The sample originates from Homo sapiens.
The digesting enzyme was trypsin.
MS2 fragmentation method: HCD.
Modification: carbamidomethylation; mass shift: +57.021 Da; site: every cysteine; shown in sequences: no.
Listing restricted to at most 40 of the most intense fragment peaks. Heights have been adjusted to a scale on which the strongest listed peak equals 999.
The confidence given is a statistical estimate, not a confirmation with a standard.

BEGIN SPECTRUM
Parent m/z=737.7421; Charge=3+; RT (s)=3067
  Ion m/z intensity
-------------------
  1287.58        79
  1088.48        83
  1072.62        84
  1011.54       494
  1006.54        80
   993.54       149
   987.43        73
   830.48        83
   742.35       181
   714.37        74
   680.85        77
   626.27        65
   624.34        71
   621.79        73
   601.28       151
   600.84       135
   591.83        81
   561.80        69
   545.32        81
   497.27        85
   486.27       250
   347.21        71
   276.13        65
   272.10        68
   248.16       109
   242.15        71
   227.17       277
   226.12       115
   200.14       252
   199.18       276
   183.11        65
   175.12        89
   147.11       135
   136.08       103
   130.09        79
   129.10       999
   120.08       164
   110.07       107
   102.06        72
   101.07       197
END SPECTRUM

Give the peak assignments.
| m/z | ion |
|---|---|
| 101.07 | imm Q |
| 102.06 | imm E |
| 110.07 | imm H |
| 120.08 | imm F |
| 129.10 | y1-H2O |
| 130.09 | y1-NH3 |
| 147.11 | y1 |
| 183.11 | b2-NH3 |
| 199.18 | internal LL-CO |
| 200.14 | b2 |
| 226.12 | internal QP |
| 227.17 | internal LL |
| 248.16 | y2 |
| 276.13 | internal FQ |
| 347.21 | b3 |
| 486.27 | y4 |
| 497.27 | y9-H2O^2+ |
| 561.80 | y10-NH3^2+ |
| 591.83 | b10-H2O^2+ |
| 600.84 | b10^2+ |
| 714.37 | y6 |
| 830.48 | b7 |
| 993.54 | y9-H2O |
| 1006.54 | y17^2+ |
| 1011.54 | y9 |
| 1072.62 | b9 |

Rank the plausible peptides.
AKFQELLNKQPSLLN[+0.9840]HTTK
Match confidence: secure, 99%
Other contenders: none

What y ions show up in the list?
y1, y2, y4, y6, y9 and y17.

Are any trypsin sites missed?
2 skipped, after K2 and K9.

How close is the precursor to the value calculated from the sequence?
The computed m/z is 737.7426; the error is therefore -0.7 ppm.

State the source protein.
T-complex protein 11 homolog (TCP11, Q8WWU5), residues 228 to 246.